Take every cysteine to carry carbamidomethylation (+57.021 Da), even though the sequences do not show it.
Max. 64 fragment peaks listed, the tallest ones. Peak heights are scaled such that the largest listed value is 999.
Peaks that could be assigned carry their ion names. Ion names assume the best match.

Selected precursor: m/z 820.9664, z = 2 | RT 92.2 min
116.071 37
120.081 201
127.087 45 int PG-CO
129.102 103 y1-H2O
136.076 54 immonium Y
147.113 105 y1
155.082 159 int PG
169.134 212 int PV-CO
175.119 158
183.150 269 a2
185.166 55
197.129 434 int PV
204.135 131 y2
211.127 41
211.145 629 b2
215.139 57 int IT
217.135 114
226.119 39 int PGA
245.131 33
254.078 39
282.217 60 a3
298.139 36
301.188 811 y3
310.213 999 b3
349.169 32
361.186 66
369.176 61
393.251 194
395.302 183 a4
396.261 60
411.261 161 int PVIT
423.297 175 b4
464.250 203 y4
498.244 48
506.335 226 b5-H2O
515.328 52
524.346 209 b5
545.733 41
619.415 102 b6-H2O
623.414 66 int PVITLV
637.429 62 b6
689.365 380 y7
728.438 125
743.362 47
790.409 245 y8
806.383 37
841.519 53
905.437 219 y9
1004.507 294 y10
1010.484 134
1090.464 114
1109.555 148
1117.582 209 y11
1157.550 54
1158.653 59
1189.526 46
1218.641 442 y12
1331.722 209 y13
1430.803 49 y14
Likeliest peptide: LPVITLVDTPGAYPGK
Assignment confidence: 99%
Calculated mass: 1639.9185 Da

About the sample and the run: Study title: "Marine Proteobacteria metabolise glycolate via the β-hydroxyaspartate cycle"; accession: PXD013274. The origin of the sample is Paracoccus denitrificans PD1222. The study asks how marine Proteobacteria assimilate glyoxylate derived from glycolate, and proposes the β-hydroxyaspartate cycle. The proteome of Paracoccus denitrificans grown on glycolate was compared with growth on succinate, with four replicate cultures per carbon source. Conditions of this sample: strain: PD1222; material: cells; time: mid-exponential phase; extract: SDS lysate, tryptic peptides (SP3). Proteolysis: trypsin. Acquired on Q Exactive.